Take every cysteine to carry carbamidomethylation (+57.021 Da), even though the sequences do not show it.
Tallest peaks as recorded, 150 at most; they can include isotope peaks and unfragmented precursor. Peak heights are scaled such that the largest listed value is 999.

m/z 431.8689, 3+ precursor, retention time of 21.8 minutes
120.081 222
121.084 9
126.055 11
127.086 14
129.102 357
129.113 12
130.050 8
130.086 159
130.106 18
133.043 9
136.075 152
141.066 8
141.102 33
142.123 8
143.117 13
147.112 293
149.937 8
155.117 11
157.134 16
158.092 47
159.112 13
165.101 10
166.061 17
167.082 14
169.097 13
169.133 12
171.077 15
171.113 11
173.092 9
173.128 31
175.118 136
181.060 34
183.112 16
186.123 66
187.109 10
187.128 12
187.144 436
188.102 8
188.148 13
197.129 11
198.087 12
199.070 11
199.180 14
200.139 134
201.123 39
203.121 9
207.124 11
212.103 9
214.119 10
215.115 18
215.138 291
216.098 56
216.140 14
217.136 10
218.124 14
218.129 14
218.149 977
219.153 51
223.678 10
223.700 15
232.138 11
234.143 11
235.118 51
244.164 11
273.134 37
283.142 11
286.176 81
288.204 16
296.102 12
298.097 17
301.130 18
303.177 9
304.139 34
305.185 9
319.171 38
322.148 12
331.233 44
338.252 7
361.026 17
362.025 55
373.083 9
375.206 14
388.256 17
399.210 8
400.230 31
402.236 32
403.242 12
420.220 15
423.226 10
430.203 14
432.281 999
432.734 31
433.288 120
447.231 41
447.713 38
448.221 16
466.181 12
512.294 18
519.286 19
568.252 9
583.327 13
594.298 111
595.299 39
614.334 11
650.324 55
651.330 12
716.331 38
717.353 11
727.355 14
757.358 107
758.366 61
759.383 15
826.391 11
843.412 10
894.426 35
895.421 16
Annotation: immonium F = 120.081, immonium F M+1 = 121.084, immonium R = 129.113, immonium Y = 136.075, y1-NH3 = 158.092, y1 = 175.118, a2 = 188.102, b2-H2O = 198.087, b2-NH3 = 199.070, y2-NH3 = 215.115, b2 = 216.098, y2 = 232.138, int. SPH-H2O = 304.139, y3 = 319.171, int. SPH = 322.148, y4-NH3 = 430.203, y4 = 447.231, y7++ = 447.713, y5 = 594.298, y5 M+1 = 595.299, y6 = 757.358, y6 M+1 = 758.366, y7 = 894.426
Suggested sequence: SQSPHYFQSGR [0.99]
Calculated monoisotopic mass: 1292.5898 Da

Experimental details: Sample origin: Mus musculus. Conditions of this sample: material: male germ cells; fraction: fraction 3. Digestion of the proteins employed trypsin. Instrument: Q Exactive HF, HCD.